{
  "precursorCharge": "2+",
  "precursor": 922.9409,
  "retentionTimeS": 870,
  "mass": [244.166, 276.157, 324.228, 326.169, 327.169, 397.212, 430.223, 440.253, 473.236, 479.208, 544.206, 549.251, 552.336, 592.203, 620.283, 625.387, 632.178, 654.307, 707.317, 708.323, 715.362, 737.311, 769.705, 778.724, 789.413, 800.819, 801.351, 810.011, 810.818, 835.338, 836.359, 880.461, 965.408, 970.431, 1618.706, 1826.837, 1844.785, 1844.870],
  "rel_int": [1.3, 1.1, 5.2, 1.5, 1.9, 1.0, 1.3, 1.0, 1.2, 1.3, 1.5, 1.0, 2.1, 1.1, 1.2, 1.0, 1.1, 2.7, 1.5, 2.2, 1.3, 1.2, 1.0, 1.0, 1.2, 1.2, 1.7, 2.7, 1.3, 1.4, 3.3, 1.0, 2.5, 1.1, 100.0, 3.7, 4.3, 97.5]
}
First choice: LLPIDAEQEESNETEK (confidence 99%)
Modifications: none
Molecular formula: C77H125N19O33
Calculated mass: 1843.8687 Da
Mass error: -0.8 ppm
Cleavages seen: 8 of 15
Stretches of unproven order: I4-D5, A6-Q8, N12-T14, E15-K16
What each peak is:
- 276.16: y2
- 620.28: y5
- 707.32: y6
- 836.36: y7
- 965.41: y8
- 1618.71: y14
- 324.23: b3
- 552.34: b5
- 880.46: b8
- 801.35: y14-NH3^2+
- 1844.87: precursor
- 326.17: internal PID
- 397.21: internal PIDA
- 654.31: internal PIDAEQ

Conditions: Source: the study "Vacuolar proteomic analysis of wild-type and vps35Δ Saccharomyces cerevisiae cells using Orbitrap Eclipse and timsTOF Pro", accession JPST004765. Organism of origin: Saccharomyces cerevisiae. Label-free proteomics of vacuoles isolated from wild-type and vps35Δ (retromer-deficient) Saccharomyces cerevisiae BY4741 cells harvested at stationary phase. The aim is to identify retromer cargoes that accumulate on vacuoles when retromer fails and that promote vacuolar membrane curvature linked to lipid droplet degradation. Conditions of this sample: strain: BY4741; material: isolated vacuoles; genotype: vps35 deletion; time: stationary phase. The protein sample was treated with trypsin for digestion.